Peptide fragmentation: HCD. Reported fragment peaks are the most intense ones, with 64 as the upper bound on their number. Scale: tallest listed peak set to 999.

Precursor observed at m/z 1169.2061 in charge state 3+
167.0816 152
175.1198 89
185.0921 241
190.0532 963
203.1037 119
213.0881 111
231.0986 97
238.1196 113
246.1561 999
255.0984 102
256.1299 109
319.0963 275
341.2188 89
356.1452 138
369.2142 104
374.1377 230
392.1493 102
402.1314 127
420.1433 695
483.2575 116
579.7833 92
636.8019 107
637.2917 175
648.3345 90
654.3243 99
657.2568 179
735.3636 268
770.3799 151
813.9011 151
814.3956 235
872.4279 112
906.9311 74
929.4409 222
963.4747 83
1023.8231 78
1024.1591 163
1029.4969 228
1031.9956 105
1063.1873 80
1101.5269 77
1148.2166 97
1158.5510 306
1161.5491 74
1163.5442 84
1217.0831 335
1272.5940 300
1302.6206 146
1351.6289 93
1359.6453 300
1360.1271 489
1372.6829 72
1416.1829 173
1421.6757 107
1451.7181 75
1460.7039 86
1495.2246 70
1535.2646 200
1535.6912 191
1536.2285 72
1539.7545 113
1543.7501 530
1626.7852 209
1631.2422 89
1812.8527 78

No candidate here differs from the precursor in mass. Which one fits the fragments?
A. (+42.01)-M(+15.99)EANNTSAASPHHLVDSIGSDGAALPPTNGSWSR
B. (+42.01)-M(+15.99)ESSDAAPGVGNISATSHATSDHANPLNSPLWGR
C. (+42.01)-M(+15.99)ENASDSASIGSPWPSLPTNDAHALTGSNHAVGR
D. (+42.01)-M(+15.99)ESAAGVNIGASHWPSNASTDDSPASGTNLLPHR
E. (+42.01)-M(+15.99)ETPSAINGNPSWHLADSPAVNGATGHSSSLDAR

(+42.01)-M(+15.99)ETPSAINGNPSWHLADSPAVNGATGHSSSLDAR, choice E. How many b and y ions does each candidate match? 3 for A, 3 for B, 3 for C, 3 for D and 29 for E.

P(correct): 99%
Annotated peaks:
internal PS-18: 167.0816
y1: 175.1198
internal PS: 185.0921
b1: 190.0532
internal ET-28: 203.1037
internal ET-18: 213.0881
internal ET: 231.0986
internal PSA-18: 238.1196
y2: 246.1561
b2-64: 255.0984
internal PSA: 256.1299
b2: 319.0963
b3-64: 356.1452
internal PSAI: 369.2142
a3: 392.1493
b3-18: 402.1314
b3: 420.1433
internal PSAIN: 483.2575
y12(2+): 579.7833
y13(2+): 636.8019
y6: 648.3345
b6-18: 657.2568
y7: 735.3636
y16(2+): 770.3799
y17(2+): 813.9011
y17(2+) 13C: 814.3956
y8: 872.4279
y19(2+): 906.9311
y9: 929.4409
y20(2+): 963.4747
y31(3+): 1029.4969
y21(2+): 1031.9956
y11: 1101.5269
y12: 1158.5510
precursor-17(3+): 1163.5442
y24(2+): 1217.0831
y13: 1272.5940
y26(2+): 1302.6206
y27(2+): 1359.6453
y28(2+): 1416.1829
y29(2+): 1451.7181
y30(2+): 1495.2246
y16: 1539.7545
y31(2+): 1543.7501
y17: 1626.7852
y19: 1812.8527